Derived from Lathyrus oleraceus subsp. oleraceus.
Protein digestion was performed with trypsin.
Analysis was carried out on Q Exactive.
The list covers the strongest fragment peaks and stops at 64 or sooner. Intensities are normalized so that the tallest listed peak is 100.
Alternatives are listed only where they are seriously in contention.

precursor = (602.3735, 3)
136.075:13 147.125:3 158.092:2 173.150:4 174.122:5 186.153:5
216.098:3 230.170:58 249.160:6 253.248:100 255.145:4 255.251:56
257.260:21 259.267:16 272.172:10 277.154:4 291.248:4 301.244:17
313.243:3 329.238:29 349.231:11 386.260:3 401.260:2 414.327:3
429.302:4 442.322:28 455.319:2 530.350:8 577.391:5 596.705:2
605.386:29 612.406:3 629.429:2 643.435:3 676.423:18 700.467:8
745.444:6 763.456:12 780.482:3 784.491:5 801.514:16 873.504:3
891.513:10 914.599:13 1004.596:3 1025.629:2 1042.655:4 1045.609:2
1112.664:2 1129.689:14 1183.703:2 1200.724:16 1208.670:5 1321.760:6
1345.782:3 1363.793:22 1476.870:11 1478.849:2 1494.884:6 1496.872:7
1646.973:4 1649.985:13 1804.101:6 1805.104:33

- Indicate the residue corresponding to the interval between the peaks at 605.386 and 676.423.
  The peaks are 71.037 apart, matching alanine (A) with residue mass 71.037.

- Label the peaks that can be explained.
  y2 272.172 | y3 629.429 | y4 700.467 | y5 801.514 | y5^2+ 401.260 | y6 914.599 | y7 1042.655 | y8 1129.689 | y9 1200.724 | y10 1363.793 | y11 1476.870 | b1 329.238 | b2 442.322 | b3 605.386 | b4 676.423 | b5 763.456 | b6 891.513 | b7 1004.596 | y1-NH3 158.092 | y2-NH3 255.145 | y3-NH3 612.406 | y5-NH3 784.491 | y7-NH3 1025.629 | y8-NH3 1112.664 | y9-NH3 1183.703 | y10-H2O 1345.782 | b5-H2O 745.444 | b6-H2O 873.504 | a1 301.244 | a2 414.327 | a3 577.391 | precursor 1805.104 | internal SQ 216.098 | internal IY-CO 249.160 | internal IY 277.154 | internal AK[TMT6plex] 429.302 | internal K[TMT6plex]P 455.319 | internal TAK[TMT6plex] 530.350 | internal LTAK[TMT6plex] 643.435 | Y immonium 136.075 | cleaved tag 230.170

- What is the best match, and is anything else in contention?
  [TMT6plex]-VIYASQLTAK[TMT6plex]PR
Conf.: very high